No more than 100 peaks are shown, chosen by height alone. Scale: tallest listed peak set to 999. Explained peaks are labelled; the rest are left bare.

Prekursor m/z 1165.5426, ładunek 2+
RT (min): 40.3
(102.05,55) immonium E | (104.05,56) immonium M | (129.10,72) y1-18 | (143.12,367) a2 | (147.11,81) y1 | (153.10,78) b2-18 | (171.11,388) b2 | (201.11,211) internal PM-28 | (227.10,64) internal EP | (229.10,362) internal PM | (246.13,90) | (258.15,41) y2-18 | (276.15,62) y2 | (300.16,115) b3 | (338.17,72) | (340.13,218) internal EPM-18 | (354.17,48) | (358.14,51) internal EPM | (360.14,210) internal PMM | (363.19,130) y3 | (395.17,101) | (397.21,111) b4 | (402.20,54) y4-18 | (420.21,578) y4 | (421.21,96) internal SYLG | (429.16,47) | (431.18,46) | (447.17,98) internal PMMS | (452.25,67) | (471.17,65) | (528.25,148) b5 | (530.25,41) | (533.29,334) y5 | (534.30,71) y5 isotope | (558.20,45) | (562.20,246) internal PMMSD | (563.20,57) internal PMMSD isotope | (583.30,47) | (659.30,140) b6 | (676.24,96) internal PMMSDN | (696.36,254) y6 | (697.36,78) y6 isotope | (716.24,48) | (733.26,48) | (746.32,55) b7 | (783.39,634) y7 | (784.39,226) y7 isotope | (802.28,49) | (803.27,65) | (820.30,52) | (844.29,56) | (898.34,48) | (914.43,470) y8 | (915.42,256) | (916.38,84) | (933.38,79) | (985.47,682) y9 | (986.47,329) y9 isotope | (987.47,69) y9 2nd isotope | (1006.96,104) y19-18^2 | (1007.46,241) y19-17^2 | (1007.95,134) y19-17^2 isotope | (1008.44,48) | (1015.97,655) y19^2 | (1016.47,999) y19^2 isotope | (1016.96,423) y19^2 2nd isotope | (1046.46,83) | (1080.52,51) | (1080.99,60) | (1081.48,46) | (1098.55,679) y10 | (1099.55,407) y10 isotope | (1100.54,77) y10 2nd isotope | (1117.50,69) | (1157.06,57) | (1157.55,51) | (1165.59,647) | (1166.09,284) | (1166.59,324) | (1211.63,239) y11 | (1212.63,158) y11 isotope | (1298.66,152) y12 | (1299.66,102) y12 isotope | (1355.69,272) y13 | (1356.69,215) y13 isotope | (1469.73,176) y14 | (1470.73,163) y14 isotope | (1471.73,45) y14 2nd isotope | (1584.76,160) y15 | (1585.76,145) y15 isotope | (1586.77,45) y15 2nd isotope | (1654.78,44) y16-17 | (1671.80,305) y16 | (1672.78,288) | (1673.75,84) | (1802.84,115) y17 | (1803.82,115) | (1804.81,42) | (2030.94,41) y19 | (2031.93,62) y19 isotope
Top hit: AVEPMMSDNGSILAMSYLGSEK, almost certain, 99%
Modified residues: none; Molecular formula: C98H160N24O35S3; Bond coverage: 20 of 21; Precursor neutral mass: 2329.071 Da; Order not shown by the fragments: A1-V2

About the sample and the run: The sample was sourced from Akkermansia muciniphila ATCC BAA-835. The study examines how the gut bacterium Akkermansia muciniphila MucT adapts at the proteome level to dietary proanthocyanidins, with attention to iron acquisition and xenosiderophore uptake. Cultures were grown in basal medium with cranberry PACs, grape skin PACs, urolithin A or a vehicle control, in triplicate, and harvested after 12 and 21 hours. The sample: strain: MucT (ATCC BAA-835); material: cells; medium: basal medium; treatment: vehicle control; time: 21 h. The digest was prepared with trypsin. Mass spectrometer: Orbitrap Exploris 480. Fragmentation method: HCD.